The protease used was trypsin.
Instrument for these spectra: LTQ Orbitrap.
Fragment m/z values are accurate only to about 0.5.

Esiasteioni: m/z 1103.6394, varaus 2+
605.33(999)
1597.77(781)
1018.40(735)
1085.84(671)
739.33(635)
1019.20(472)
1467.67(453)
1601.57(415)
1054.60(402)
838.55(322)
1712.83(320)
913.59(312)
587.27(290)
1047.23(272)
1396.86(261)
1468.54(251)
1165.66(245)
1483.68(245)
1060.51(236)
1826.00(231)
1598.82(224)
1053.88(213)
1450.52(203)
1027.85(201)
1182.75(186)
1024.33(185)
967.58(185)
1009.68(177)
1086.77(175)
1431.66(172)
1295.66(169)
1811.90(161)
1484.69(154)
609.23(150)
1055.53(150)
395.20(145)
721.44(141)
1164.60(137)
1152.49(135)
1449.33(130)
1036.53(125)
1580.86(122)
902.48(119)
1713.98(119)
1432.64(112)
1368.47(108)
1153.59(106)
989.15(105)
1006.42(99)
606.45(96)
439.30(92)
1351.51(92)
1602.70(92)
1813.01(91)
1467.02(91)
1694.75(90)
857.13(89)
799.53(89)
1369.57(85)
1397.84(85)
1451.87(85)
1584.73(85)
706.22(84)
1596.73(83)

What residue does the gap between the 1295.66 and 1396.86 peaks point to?
Here the gap is 101.20, a match for threonine (T) with its residue mass of 101.05.

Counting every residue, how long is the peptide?
20 residues.

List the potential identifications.
IGPILDNSTLQSEVK[+6.0201]PILEK[+6.0201] 99%

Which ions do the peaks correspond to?
395.20 = y3, 587.27 = y5-H2O, 605.33 = y5, 606.45 = y5 M+1, 609.23 = b6, 706.22 = b7-NH3, 721.44 = y6-H2O, 739.33 = y6, 799.53 = y14^2+, 838.55 = y7, 857.13 = y15^2+, 913.59 = y16^2+, 967.58 = y8, 1006.42 = b10-H2O, 1018.40 = y18^2+, 1024.33 = b10, 1036.53 = y9-H2O, 1047.23 = y19^2+, 1054.60 = y9, 1055.53 = y9 M+1, 1152.49 = b11, 1153.59 = b11 M+1, 1164.60 = y10-H2O, 1165.66 = y10-NH3, 1182.75 = y10, 1295.66 = y11, 1351.51 = b13-NH3, 1368.47 = b13, 1369.57 = b13 M+1, 1396.86 = y12, 1397.84 = y12 M+1, 1450.52 = b14-NH3, 1467.67 = b14, 1468.54 = b14 M+1, 1483.68 = y13, 1484.69 = y13 M+1, 1580.86 = y14-NH3, 1584.73 = b15-NH3, 1597.77 = y14, 1598.82 = y14 M+1, 1601.57 = b15, 1602.70 = b15 M+1, 1712.83 = y15, 1713.98 = y15 M+1, 1811.90 = b17, 1813.01 = b17 M+1, 1826.00 = y16

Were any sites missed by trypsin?
No, none.